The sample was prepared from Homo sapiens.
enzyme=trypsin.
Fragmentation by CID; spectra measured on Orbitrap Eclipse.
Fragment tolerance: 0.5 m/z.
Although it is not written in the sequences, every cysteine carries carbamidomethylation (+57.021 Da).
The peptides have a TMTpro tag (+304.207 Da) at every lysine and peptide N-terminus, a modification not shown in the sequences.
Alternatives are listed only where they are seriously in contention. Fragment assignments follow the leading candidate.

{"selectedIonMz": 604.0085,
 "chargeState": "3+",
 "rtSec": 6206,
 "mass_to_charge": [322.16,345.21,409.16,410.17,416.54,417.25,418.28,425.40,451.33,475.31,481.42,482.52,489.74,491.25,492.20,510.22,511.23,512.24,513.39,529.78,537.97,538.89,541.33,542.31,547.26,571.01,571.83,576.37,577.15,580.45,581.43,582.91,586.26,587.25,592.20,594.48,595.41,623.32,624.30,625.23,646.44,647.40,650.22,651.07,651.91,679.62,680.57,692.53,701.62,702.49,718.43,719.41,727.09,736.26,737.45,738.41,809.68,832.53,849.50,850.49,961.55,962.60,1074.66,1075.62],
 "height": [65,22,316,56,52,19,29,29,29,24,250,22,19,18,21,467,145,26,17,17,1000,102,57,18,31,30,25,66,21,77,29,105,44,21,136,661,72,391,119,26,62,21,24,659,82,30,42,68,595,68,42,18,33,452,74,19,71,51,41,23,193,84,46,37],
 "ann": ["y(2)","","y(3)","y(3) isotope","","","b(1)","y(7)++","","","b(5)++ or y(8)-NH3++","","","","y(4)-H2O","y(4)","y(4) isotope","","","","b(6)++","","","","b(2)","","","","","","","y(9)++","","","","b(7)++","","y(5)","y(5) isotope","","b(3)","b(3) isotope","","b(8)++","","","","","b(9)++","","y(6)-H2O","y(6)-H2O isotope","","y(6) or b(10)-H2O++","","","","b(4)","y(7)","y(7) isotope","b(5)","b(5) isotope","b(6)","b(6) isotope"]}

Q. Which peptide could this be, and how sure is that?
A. LEVWEILLTSM(ox)R
Reliability: 99%

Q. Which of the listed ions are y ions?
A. y2, y3, y4, y5, y7 and y9.

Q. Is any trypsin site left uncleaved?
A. Count: 0.

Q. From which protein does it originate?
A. Aryl-hydrocarbon-interacting protein-like 1 (AIPL1, Q9NZN9), residues 69 to 80.